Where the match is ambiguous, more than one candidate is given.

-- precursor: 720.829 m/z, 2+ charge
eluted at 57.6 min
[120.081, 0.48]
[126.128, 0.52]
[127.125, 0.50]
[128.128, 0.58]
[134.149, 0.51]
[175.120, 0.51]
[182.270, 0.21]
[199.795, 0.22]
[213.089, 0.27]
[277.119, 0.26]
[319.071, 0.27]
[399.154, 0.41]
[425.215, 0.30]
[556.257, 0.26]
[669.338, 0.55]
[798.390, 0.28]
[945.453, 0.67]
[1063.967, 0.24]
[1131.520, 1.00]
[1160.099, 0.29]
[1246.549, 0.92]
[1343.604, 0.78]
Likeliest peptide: PPDGEFELMSYR (confidence 99%)
Mods: none; Chemical formula: C64H93N15O21S; Calculated monoisotopic mass: 1439.6391 Da; Backbone bonds with an ion: 9 of 11; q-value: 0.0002; From protein: AP-1 complex subunit mu-1 (Ap1m1, P35585); Organism: Mus musculus; Precursor neutral mass: 1439.643 Da; Order not shown by the fragments: G4-E5, S10-Y11
Peak assignments:
[120.081, 0.48] "F immonium"
[126.128, 0.52] "?"
[127.125, 0.50] "?"
[128.128, 0.58] "?"
[134.149, 0.51] "?"
[175.120, 0.51] "y1"
[182.270, 0.21] "?"
[199.795, 0.22] "?"
[213.089, 0.27] "internal-PD"
[277.119, 0.26] "internal-EF"
[319.071, 0.27] "?"
[399.154, 0.41] "internal-PDGE"
[425.215, 0.30] "y3"
[556.257, 0.26] "y4"
[669.338, 0.55] "y5"
[798.390, 0.28] "y6"
[945.453, 0.67] "y7"
[1063.967, 0.24] "?"
[1131.520, 1.00] "y9"
[1160.099, 0.29] "?"
[1246.549, 0.92] "y10"
[1343.604, 0.78] "y11"

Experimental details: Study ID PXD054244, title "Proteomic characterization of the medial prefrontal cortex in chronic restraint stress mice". The sample analysed here came from Mus musculus. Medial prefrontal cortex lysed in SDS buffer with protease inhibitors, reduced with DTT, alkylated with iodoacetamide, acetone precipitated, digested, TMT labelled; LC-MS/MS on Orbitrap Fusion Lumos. Sample conditions: material: medial prefrontal cortex. Protease for the digest: trypsin. Note that the instrument was Orbitrap Fusion Lumos.